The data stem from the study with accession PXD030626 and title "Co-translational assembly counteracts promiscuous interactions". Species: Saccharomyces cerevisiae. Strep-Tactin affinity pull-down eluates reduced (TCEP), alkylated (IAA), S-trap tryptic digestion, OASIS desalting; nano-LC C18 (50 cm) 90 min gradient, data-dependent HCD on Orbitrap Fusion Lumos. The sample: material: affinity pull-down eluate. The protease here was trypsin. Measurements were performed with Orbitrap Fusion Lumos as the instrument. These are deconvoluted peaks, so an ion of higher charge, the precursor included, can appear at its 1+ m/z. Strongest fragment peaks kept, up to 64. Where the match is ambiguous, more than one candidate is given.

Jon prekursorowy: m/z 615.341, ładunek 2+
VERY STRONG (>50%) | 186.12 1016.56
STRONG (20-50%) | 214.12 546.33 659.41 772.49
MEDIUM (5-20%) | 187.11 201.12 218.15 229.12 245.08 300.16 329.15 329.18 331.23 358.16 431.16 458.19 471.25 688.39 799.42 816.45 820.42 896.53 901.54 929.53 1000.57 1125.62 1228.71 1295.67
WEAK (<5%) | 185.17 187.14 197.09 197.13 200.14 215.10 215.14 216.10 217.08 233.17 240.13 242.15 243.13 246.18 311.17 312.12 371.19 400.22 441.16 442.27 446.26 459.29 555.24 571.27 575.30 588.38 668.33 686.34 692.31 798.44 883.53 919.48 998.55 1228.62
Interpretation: NVDEIISQIAK (0.99)
Mods: none; Cleavages seen: 8 of 10; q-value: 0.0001; Source protein: Ribosomal RNA-processing protein 12 (RRP12, Q12754); Species: Saccharomyces cerevisiae; Neutral mass: 1228.667 Da; Residues the ladder does not order: N1-V2, A10-K11
Fragment annotation: y9 1016.56, a2 186.12, y6 659.41, y5 546.33, b2 214.12, y7 772.49, y8 901.54, y2-NH3 201.12, internal DEI 358.16, b4 458.19, internal DE 245.08, b3 329.15, y2 218.15, internal VD-CO 187.11, internal DEII 471.25, y3 331.23, internal ISQ 329.18, b5 571.27, internal SQ 216.10, y4-NH3 442.27, y4 459.29, y9-H2O 998.55, internal SQIA 400.22, internal EI 243.13, y8-H2O 883.53, internal VD 215.10, internal QI 242.15, internal EI-CO 215.14, b3-NH3 312.12, internal ISQ-H2O 311.17, internal DE-CO 217.08, b2-NH3 197.09, b4-NH3 441.16, y2-H2O 200.14